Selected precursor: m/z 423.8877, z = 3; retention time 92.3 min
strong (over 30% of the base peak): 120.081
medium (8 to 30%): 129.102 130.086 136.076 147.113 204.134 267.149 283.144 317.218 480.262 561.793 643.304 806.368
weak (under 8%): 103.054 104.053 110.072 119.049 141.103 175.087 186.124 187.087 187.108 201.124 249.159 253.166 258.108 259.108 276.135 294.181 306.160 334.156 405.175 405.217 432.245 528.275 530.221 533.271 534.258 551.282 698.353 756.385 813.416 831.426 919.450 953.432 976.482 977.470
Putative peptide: FYLREEDIGK [confident, 99%]
Modifications: none
Elemental formula: C58H88N14O18
Calculated mass: 1268.6401 Da
Intensity explained: 69%
Species: Homo sapiens
Measured neutral mass: 1268.641 Da
Residues the ladder does not order: L3-E6
Ions assigned: y1 = 147.113; y2 = 204.134; y3 = 317.218; y4 = 432.245; y8 2+ = 480.262; y9 2+ = 561.793; b7 = 953.432; y1-H2O = 129.102; y1-NH3 = 130.086; y2-H2O = 186.124; y2-NH3 = 187.108; a2 = 283.144; int. LREE = 528.275; int. REED = 530.221; immonium F = 120.081; immonium Y = 136.076

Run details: This one is from Homo sapiens. Sample conditions: material: colorectal tissue, microdissected cells (FFPE); clinical group: cancer. The method of fragmentation was HCD.